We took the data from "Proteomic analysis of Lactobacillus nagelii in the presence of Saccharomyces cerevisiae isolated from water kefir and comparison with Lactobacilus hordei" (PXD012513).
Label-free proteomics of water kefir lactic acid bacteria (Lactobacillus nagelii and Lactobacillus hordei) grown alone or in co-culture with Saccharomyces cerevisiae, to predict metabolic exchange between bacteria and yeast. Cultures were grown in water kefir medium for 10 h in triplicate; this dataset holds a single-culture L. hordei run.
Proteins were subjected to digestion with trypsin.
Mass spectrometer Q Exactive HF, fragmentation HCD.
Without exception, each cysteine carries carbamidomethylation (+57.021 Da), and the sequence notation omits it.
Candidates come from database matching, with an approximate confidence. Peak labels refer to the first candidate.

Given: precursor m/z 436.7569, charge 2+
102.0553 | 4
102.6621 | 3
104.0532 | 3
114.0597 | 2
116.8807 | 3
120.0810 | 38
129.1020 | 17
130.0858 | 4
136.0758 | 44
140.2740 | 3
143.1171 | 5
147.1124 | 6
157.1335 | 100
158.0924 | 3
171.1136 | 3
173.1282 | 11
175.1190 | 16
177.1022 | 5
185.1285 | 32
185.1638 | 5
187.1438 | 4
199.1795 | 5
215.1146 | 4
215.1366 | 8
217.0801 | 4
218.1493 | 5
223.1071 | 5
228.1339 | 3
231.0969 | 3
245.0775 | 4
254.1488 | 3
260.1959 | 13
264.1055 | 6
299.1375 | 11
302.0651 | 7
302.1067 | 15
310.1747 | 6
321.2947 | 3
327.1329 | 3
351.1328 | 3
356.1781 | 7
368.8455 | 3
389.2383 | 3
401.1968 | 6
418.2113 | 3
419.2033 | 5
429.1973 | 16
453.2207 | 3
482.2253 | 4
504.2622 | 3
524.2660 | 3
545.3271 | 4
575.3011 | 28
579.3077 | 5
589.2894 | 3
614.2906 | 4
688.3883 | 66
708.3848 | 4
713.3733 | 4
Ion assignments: y1 at 147.1124 | y2 at 260.1959 | y3 at 389.2383 | y4 at 504.2622 | y5 at 575.3011 | y6 at 688.3883 | b2 at 185.1285 | y1-H2O at 129.1020 | y1-NH3 at 130.0858 | b7-H2O at 708.3848 | a2 at 157.1335 | int(DE-CO) at 217.0801 | int(DE) at 245.0775 | int(LADE) at 429.1973 | imm. E at 102.0553
ID: AILADEIK
Probability: 99%
PTMs: none; Mass error: -2.6 ppm; Cleavages seen: 6 of 7; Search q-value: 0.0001; Residues whose order the peaks leave open: A1-I2